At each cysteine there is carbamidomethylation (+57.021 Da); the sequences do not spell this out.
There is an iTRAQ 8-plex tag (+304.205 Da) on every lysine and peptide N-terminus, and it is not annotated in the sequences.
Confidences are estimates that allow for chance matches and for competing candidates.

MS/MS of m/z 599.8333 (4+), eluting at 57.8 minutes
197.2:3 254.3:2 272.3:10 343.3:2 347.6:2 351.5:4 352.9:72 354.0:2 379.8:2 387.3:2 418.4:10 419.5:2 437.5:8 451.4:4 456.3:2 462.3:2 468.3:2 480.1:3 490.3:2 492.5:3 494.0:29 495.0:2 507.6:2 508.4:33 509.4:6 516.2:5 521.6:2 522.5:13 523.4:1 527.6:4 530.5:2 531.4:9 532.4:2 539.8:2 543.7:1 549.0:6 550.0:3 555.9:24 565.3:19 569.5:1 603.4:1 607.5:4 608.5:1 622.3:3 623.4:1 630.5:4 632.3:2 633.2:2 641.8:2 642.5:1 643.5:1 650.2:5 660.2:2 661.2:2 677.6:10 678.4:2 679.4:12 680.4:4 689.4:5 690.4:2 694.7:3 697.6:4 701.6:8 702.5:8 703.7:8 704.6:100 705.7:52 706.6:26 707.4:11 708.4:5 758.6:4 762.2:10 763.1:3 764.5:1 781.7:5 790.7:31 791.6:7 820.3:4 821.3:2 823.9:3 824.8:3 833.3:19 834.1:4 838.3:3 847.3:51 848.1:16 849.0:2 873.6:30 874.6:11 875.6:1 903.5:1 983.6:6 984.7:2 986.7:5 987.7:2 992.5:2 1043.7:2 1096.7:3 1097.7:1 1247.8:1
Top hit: ILGLGDLGCN[Deamidated]GM[Oxidation]GIPVGK
Confidence in the match: 0.98
Runners-up: nothing close
Modified residues: deamidation on N10 and oxidation on M12 | Molecular formula: C90[13C]14H178N26[15N]2O31S2 | Calculated mass: 2395.3065 Da | Precursor error: -1.0 ppm | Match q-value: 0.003 | Source protein: NADP-dependent malic enzyme (Me1, P13697) | Order not fixed by the main ion series: G3-L4, C9-M12
Assigned peaks:
ion	m/z
y4++	352.9
b1	418.4
b1 isotope	419.5
y1	451.4
b7++	494.0
y2	508.4
y2 isotope	509.4
b8++	522.5
b2	531.4
b2 isotope	532.4
y3	607.5
y3 isotope	608.5
y10++	677.6
b11-H2O++	679.4
b4	701.6
y4	704.6
y4 isotope	705.7
b5	758.6
b12++ or y12++	762.2
b13++	790.7
b14++	847.3
b6	873.6
y6	874.6
y6 isotope	875.6
b7	986.7
b7 isotope	987.7

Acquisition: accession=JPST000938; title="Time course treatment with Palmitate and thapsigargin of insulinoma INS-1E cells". Biological source: Rattus rattus. Peptides were produced with trypsin as the protease. The fragmentation method was CID, and the measurements were made on LTQ Orbitrap Velos. Fragment masses are of low resolution, good to about 0.5 m/z.